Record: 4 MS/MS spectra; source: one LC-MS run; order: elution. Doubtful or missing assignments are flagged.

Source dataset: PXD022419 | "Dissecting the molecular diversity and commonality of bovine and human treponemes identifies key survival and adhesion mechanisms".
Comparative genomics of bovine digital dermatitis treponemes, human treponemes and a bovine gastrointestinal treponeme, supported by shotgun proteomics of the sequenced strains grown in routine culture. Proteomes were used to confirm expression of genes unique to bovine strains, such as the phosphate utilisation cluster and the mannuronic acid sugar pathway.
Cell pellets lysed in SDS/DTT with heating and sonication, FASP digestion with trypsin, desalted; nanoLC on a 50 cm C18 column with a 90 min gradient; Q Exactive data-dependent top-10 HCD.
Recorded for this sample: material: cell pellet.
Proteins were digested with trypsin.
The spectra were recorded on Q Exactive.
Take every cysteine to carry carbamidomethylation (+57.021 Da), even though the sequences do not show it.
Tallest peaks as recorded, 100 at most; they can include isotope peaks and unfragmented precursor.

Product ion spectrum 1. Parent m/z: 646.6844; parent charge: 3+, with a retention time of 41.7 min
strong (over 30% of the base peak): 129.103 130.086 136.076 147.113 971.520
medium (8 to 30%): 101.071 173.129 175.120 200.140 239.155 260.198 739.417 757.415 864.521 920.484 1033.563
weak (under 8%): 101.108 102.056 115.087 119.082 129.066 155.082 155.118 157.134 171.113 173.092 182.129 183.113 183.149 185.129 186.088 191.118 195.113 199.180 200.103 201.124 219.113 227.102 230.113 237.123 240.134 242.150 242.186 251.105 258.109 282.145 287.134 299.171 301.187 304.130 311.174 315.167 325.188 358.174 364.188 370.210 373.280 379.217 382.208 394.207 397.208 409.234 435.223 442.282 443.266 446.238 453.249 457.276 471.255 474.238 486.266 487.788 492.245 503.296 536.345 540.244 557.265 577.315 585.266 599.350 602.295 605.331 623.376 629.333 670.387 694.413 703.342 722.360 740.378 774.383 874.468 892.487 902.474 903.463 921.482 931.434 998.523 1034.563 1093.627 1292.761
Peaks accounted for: no ion series assigned
Best hit: no reliable match
A peptide near this m/z would explain some peaks: KATQGLASYIIK [z=2] - 147.113 = y1; 200.140 = b2; 260.198 = y2; 301.187 = b3; 373.280 = y3; 486.266 = b5; 536.345 = y4; 599.350 = b6; 623.376 = y5; 670.387 = b7; 694.413 = y6; 864.521 = y8; 920.484 = b9; 1033.563 = b10; 1093.627 = y10

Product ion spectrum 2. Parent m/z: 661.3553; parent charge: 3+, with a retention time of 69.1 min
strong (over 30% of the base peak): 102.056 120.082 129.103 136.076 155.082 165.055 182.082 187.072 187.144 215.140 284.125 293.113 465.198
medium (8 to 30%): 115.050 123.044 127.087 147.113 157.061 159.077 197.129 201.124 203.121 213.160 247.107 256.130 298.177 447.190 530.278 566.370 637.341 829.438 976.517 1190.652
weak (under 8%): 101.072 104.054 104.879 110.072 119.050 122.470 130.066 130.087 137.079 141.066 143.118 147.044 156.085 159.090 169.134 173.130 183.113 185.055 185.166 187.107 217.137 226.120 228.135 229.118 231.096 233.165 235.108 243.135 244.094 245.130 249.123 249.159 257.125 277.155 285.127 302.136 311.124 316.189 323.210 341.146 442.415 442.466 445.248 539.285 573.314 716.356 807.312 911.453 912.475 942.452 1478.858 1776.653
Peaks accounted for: 102.056 = immonium E; 120.082 = immonium F; 136.076 = immonium Y; 137.079 = immonium Y M+1; 182.082 = y1; 226.120 = b2-H2O; 284.125 = internal PGE; 285.127 = internal PGE M+1; 293.113 = y2-H2O; 298.177 = internal TIT-H2O; 311.124 = y2; 316.189 = internal TIT; 341.146 = b3-NH3; 447.190 = y4-H2O; 465.198 = y4; 530.278 = b9-H2O^2; 539.285 = b9^2; 637.341 = b11-H2O^2; 716.356 = b6; 829.438 = b7; 976.517 = b8; 1190.652 = b10
Best hit: DKNKTEIFTITLLPGEY (95%)
PTMs: none | Mass error: +1.6 ppm | Explained intensity: 46% | Cleavages seen: 8 of 16

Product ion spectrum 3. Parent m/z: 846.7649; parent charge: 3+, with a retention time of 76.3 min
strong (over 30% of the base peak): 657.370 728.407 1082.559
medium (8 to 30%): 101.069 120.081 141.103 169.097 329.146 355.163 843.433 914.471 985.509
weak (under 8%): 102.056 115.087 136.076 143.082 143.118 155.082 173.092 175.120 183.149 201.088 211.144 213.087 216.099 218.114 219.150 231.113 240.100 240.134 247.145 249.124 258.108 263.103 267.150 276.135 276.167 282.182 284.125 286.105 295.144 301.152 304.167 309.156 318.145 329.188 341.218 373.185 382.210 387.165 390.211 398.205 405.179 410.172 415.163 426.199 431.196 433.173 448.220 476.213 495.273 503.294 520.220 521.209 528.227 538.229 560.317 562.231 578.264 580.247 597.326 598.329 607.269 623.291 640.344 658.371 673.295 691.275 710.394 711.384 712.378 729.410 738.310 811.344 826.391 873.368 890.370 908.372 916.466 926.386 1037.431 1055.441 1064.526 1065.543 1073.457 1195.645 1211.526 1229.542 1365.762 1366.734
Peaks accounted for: no ion series assigned
Best hit: no confident match
A peptide near this m/z would explain some peaks: AEQFFDSTFVGILPAADAPGINTR [z=3] - 175.120 = y1; 201.088 = b2; 276.167 = y2; 329.146 = b3; 390.211 = y3; 476.213 = b4; 503.294 = y4; 560.317 = y5; 657.370 = y6; 728.407 = y7; 738.310 = b6; 843.433 = y8; 914.471 = y9; 926.386 = b8; 985.509 = y10; 1073.457 = b9; 1082.559 = y11; 1195.645 = y12; 1229.542 = b11

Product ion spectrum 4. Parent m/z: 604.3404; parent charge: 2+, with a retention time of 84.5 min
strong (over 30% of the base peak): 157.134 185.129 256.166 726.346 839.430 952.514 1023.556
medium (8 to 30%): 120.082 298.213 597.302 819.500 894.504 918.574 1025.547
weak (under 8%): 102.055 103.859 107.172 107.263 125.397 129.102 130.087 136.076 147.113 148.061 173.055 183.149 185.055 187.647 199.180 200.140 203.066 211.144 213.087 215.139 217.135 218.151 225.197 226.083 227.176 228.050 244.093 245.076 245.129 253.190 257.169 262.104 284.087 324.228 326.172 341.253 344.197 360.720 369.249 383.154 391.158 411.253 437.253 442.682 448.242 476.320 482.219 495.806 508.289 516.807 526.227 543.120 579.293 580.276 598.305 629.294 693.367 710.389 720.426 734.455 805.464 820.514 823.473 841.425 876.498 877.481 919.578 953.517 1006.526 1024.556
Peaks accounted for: no ion series assigned
Best hit: no reliable match